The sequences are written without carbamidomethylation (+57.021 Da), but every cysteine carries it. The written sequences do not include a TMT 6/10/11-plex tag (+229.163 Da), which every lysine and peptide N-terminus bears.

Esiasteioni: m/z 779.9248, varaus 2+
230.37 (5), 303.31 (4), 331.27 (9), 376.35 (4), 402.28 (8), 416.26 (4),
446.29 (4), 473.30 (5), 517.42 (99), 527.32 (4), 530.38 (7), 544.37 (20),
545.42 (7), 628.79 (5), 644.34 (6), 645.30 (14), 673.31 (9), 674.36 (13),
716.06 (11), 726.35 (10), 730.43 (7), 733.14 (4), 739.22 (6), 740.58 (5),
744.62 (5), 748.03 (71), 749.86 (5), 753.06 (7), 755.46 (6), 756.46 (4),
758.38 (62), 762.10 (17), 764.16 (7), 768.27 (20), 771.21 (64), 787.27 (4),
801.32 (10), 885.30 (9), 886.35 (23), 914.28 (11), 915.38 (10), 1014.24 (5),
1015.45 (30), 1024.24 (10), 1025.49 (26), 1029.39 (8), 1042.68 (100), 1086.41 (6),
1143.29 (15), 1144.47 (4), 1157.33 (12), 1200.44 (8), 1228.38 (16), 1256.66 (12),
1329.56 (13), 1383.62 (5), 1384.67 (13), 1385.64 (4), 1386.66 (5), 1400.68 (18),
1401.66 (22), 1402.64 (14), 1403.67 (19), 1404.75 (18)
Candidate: TADQLQEQLQR
Reliability: 0.99
Mods: only the fixed ones
Molecular formula: C62[13C]4H112N19[15N]O23
Calculated mass: 1557.8314 Da
Share of listed intensity explained: 59%
Protein match: Coiled-coil domain-containing protein 186 (CCDC186, Q7Z3E2)
Location: 542-552
Order not fixed by the main ion series: none
Peak labels:
416.26 → y3
544.37 → y4
673.31 → y5
801.32 → y6
914.28 → y7
1042.68 → y8
1157.33 → y9
1228.38 → y10
331.27 → b1
402.28 → b2
517.42 → b3
645.30 → b4
758.38 → b5
886.35 → b6
1015.45 → b7
1143.29 → b8
1256.66 → b9
1384.67 → b10
527.32 → y4-NH3
1025.49 → y8-NH3
730.43 → a5
771.21 → prec-H2O 2+
545.42 → y4 iso1
1144.47 → b8 iso1
1385.64 → b10 iso1

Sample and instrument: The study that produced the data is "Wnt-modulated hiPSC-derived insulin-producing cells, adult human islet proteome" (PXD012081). Derived from Homo sapiens. Sample details: run type: fraction series; material: hiPSC-derived pancreatic endocrine cells and adult pancreatic islets (mixed in TMT pool); extract: basic pH reversed-phase peptide fraction. Proteins were digested with trypsin. Acquisition: CID on Orbitrap Fusion. Fragment m/z values are accurate only to about 0.5.